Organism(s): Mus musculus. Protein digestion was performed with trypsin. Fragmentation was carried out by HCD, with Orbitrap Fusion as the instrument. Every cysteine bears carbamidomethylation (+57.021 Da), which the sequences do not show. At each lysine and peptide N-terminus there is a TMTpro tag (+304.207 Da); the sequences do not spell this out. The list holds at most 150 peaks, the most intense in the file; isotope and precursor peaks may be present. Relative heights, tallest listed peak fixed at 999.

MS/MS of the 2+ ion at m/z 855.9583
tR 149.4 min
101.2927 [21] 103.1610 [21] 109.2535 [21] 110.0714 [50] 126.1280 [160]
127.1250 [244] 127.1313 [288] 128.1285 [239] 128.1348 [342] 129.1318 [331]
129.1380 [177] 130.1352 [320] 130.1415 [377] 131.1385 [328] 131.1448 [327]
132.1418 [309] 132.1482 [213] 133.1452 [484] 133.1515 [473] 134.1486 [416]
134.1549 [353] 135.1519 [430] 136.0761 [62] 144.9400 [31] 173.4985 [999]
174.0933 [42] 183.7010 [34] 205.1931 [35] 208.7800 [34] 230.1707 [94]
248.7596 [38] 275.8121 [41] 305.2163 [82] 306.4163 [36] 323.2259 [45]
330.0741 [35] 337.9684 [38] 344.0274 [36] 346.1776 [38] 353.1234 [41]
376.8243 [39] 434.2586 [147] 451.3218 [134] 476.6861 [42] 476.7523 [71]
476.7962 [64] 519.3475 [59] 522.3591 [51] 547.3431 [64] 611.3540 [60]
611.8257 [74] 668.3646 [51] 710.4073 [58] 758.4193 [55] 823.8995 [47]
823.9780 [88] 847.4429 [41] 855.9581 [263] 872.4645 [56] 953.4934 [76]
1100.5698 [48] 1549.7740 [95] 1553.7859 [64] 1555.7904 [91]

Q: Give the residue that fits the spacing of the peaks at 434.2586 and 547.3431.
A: Spacing 113.0845 -> leucine or isoleucine (L/I), residue mass 113.0841.

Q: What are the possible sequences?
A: ELYENFCK (near certain)

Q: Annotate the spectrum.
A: 126.1280: reporter ion; 127.1250: reporter ion; 127.1313: reporter ion; 128.1285: reporter ion; 128.1348: reporter ion; 129.1318: reporter ion; 129.1380: reporter ion; 130.1352: reporter ion; 130.1415: reporter ion; 131.1385: reporter ion; 131.1448: reporter ion; 132.1418: reporter ion; 132.1482: reporter ion; 133.1452: reporter ion; 133.1515: reporter ion; 134.1486: reporter ion; 134.1549: reporter ion; 135.1519: reporter ion; 136.0761: imm Y; 305.2163: tag ion; 434.2586: b1; 451.3218: y1; 519.3475: a2; 547.3431: b2; 611.3540: y2; 710.4073: b3; 758.4193: y3; 847.4429: prec-NH3++; 855.9581: prec++; 872.4645: y4; 953.4934: b5; 1100.5698: b6

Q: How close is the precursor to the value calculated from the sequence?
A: Calc. m/z 855.9545, error +4.5 ppm.

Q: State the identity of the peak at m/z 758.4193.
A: Peak m/z 758.4193 -> y3: the last 3 residues (FCK), charge 1+.